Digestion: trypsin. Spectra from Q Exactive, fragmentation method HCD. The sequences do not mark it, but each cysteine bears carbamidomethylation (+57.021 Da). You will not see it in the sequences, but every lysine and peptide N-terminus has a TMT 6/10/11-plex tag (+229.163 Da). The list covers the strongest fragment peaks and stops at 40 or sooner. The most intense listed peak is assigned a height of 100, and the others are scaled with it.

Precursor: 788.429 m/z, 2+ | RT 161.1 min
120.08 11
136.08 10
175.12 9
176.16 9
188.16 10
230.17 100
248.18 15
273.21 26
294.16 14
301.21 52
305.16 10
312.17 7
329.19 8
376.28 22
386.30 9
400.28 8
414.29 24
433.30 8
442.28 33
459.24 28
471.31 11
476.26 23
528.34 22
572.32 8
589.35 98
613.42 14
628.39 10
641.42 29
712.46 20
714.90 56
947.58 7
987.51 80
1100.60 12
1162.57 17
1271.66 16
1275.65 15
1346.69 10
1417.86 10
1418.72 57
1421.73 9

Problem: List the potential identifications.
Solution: ALGGLACDLPGRF - 99%

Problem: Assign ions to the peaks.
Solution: imm(F) (120.08); tag ion (230.17); a1 (273.21); b1 (301.21); y2-NH3 (305.16); a2 (386.30); b2 (414.29); y4-NH3 (459.24); b3 (471.31); y4 (476.26); b4 (528.34); y5-NH3 (572.32); y5 (589.35); a5 (613.42); b5 (641.42); b6 (712.46); b8 (987.51); b9 (1100.60); y11 (1162.57); y12 (1275.65)

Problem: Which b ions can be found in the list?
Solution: b1, b2, b3, b4, b5, b6, b8 and b9.

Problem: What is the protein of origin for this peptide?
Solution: Mesothelin (MSLN, Q13421), residues 184 to 196.